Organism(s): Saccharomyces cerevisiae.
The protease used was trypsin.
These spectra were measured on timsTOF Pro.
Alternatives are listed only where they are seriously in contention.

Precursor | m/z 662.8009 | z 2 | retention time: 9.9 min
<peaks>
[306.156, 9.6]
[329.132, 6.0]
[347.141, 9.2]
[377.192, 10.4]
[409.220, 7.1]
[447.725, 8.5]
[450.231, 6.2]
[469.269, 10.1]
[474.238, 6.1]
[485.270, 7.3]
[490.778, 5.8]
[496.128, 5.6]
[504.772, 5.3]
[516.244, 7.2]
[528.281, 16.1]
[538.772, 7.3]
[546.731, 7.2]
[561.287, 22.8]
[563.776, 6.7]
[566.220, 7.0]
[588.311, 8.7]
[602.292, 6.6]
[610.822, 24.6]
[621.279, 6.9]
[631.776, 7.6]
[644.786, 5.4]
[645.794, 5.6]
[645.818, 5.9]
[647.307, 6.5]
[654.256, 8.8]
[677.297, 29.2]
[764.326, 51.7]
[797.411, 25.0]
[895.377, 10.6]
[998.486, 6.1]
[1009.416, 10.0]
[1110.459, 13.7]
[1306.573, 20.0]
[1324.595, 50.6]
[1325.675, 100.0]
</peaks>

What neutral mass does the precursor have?
The neutral mass is 1323.587 Da, from (m/z − 1.00728) × 2.

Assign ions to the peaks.
306.156 -> y2 +MR, 377.192 -> y3 +A, 677.297 -> y6 +GNE, 764.326 -> y7 +S, 895.377 -> y8 +M, 1009.416 -> y9 +N, 1110.459 -> y10 +T, 546.731 -> y10-H2O 2+

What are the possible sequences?
ITTNMSGNEAMR (0.99)